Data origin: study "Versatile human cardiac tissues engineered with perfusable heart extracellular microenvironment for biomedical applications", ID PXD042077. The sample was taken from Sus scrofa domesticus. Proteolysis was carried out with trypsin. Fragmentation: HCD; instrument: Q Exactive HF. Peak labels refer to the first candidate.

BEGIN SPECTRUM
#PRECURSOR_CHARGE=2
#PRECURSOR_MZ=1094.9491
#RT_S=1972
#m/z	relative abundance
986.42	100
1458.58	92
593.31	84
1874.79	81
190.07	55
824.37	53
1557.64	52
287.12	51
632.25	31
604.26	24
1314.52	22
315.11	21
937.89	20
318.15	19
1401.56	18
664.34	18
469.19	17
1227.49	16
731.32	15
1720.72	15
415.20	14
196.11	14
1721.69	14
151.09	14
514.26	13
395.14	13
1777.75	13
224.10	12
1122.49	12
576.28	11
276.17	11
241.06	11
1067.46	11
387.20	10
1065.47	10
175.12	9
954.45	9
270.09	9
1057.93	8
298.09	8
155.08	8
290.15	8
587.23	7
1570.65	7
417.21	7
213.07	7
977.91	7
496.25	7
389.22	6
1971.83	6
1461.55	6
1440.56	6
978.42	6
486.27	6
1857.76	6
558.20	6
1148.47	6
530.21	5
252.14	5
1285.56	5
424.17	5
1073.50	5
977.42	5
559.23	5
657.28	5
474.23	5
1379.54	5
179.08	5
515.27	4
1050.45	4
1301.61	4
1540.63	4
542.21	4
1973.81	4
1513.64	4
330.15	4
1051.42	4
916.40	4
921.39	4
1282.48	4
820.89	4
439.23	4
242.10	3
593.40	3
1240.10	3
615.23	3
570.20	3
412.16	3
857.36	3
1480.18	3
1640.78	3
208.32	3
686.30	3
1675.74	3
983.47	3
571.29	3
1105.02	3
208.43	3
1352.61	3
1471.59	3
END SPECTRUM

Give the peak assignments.
int(PG) 155.08
y1 175.12
a1 190.07
int(PPG) 252.14
y2 276.17
a2 287.12
b2 315.11
int(PGY) 318.15
b3 412.16
int(PPGY) 415.20
int(PGYV) 417.21
y3 439.23
b4 469.19
int(PGYVG) 474.23
y4 496.25
int(PPGYVG) 571.29
y5-NH3 576.28
y5 593.31
a5 604.26
b5 632.25
y6 664.34
b6 731.32
y7 824.37
b8-H2O 857.36
y8-H2O 921.39
y17^2 937.89
y18-H2O^2 977.42
y18-NH3^2 977.91
y18^2 986.42
y9 1067.46
y10 1227.49
y11 1314.52
y12 1401.56
y13-H2O 1440.56
y13 1458.58
y14-NH3 1540.63
y14 1557.64
y17-NH3 1857.76
y17 1874.79
y18 1971.83

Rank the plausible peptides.
[Carbamidomethyl]-C[Carbamidomethyl]PPGYVGSSC[Carbamidomethyl]QDC[Carbamidomethyl]APGYTR
ID confidence: high

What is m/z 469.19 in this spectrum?
Assignment for m/z 469.19: b4, i.e. the first 4 residues (CPPG), charge 1+.

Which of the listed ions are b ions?
b2, b3, b4, b5 and b6.

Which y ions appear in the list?
y1, y2, y3, y4, y5, y6, y7, y9, y10, y11, y12, y13, y14, y17 and y18.

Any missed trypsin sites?
None.